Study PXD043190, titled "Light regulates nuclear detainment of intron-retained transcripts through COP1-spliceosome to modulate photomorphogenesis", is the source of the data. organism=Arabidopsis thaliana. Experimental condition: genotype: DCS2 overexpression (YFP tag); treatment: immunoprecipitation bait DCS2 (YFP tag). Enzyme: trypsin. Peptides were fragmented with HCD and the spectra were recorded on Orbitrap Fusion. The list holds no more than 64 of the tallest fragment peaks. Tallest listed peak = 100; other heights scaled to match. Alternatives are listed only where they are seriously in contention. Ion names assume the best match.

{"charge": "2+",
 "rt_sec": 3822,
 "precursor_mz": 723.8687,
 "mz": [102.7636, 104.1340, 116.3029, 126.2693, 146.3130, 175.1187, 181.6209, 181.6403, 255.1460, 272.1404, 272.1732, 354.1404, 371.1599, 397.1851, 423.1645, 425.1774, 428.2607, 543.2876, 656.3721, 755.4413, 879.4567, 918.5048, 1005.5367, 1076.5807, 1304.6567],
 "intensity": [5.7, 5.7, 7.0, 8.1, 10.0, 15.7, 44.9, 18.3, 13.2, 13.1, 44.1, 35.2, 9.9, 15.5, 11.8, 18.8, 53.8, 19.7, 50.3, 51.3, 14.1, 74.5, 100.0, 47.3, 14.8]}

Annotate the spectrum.
y9 = 1005.5367; y8 = 918.5048; y4 = 428.2607; y7 = 755.4413; y6 = 656.3721; y10 = 1076.5807; y2 = 272.1732; b5-NH3 = 354.1404; y5 = 543.2876; b6-NH3 = 425.1774; y1 = 175.1187; y13 = 1304.6567; y2-NH3 = 255.1460

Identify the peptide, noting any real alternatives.
AAGGNASYVLDGVPR (99%)

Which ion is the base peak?
Assignment for m/z 1005.5367: y9, i.e. the last 9 residues (SYVLDGVPR), charge 1+.

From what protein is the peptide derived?
3-phosphoshikimate 1-carboxyvinyltransferase, chloroplastic (At2g45300, P05466), residues 189 to 203; the same sequence is also encoded elsewhere (other genes: 7).